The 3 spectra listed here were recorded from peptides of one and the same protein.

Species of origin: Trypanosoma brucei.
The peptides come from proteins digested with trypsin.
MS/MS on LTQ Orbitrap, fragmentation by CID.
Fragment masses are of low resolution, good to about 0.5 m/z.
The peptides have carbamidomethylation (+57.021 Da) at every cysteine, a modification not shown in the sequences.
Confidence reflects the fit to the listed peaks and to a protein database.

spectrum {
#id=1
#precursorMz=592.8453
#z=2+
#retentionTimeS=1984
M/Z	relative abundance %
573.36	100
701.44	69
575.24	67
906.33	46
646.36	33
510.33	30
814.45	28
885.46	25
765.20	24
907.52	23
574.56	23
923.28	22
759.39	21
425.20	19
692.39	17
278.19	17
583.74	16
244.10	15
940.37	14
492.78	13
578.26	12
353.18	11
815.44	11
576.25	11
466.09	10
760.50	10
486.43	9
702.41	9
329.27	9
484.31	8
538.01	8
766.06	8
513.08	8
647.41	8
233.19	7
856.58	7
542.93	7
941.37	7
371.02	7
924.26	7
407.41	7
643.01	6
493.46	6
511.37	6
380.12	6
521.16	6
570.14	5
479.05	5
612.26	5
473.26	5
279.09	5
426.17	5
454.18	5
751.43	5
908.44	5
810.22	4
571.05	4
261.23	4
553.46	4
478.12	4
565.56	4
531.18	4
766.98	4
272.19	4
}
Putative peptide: LSVALQPFGPR, confident
Assigned peaks: y3 at 329.27; y5 at 573.36; y6 at 701.44; y7 at 814.45; y8 at 885.46; y9^2+ at 492.78; b5 at 484.31; b6 at 612.26; b8 at 856.58; b4-H2O at 353.18; b7-NH3 at 692.39; prec-H2O^2+ at 583.74; y6 iso1 at 702.41; y7 iso1 at 815.44

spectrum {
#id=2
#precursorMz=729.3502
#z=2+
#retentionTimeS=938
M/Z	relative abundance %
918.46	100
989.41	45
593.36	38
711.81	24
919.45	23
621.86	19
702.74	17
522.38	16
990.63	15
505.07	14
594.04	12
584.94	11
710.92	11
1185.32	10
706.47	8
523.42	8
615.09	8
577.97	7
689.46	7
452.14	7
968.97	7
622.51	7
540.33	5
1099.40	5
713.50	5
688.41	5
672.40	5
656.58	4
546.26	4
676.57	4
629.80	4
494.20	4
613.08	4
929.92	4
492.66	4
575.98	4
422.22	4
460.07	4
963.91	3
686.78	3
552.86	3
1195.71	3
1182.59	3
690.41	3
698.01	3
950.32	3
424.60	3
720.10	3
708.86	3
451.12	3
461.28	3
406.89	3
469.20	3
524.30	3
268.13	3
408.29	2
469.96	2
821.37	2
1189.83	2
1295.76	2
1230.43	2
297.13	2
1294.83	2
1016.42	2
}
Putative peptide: TNGPVAPDQSSQEK, confident
Assigned peaks: y6 at 706.47; y7 at 821.37; y8 at 918.46; y9 at 989.41; y11 at 1185.32; y11^2+ at 593.36; y12^2+ at 621.86; b5 at 469.20; b6 at 540.33; b12 at 1182.59; y6-H2O at 688.41; b5-NH3 at 452.14; b6-H2O at 522.38; b10-NH3 at 950.32; y8 iso1 at 919.45

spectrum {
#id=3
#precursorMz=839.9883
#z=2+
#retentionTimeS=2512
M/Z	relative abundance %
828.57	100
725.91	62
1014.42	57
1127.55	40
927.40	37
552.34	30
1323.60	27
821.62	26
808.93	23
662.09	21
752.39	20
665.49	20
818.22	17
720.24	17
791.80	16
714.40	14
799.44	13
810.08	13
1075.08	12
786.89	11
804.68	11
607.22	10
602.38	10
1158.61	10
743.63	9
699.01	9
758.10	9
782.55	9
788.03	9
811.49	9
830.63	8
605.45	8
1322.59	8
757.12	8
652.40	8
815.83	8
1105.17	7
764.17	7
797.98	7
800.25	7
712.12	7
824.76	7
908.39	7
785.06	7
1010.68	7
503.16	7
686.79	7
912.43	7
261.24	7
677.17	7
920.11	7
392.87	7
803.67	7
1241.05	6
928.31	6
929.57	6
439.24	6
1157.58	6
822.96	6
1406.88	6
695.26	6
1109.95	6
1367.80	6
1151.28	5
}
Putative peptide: DIPLIISVPEVELGGK, confident
Assigned peaks: y3 at 261.24; y5 at 503.16; y6 at 602.38; y8 at 828.57; y9 at 927.40; y10 at 1014.42; y11 at 1127.55; y14^2+ at 725.91; y15^2+ at 782.55; b4 at 439.24; b5 at 552.34; b6 at 665.49; b7 at 752.39; y7-NH3 at 714.40; y8-NH3 at 811.49; b11-H2O at 1158.61; y9 iso1 at 928.31

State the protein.
Monooxygenase, putative (Tb07.10C21.130, Q582J7).

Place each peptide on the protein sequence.
TNGPVAPDQSSQEK (127-140), DIPLIISVPEVELGGK (355-370), LSVALQPFGPR (382-392).

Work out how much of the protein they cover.
That is 41 of 515 residues, so 8%.